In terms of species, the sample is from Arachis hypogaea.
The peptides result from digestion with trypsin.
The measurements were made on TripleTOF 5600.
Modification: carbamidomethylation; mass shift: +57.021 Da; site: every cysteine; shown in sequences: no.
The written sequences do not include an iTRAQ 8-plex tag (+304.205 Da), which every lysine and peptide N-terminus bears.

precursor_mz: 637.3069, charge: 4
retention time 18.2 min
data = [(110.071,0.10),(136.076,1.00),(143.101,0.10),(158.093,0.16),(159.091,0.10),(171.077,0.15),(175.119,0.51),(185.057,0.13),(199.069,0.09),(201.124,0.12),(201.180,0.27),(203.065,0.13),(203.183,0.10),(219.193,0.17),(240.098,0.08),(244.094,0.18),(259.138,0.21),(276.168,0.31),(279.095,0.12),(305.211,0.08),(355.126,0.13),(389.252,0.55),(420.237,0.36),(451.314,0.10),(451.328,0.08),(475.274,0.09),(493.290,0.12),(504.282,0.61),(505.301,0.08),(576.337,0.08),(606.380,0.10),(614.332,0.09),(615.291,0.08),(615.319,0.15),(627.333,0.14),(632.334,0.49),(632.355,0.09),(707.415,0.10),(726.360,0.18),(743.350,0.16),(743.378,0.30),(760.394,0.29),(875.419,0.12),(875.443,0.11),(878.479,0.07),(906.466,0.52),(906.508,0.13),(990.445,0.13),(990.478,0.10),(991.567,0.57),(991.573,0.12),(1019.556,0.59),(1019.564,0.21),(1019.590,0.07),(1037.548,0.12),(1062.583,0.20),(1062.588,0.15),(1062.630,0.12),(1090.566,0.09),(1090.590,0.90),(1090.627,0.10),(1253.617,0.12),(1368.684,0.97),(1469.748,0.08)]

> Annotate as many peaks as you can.
136.08: immonium Y
158.09: y1-NH3
159.09: immonium W
175.12: y1
185.06: internal SD-H2O
203.07: internal SD
244.09: internal DQ
259.14: y2-NH3
276.17: y2
279.10: internal YD
305.21: whole tag
389.25: y3
420.24: b1
504.28: y4
576.34: b2
614.33: y5-H2O
615.32: y5-NH3
627.33: b8²⁺
632.33: y5
726.36: b10-H2O²⁺
743.38: y6-NH3
760.39: y6
875.42: y7
878.48: a5
906.47: b5
990.45: y8
991.57: a6
1019.56: b6
1090.59: b7
1368.68: b9
1469.75: b10

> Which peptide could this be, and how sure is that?
DRWSGLAYDTSDDQQDITR
Estimated confidence: very high
Could also be: none

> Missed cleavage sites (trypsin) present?
The missed-cleavage count is 1, with no cut after R2.

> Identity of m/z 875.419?
The ion y7 accounts for m/z 875.419: the last 7 residues (DQQDITR), charge 1+.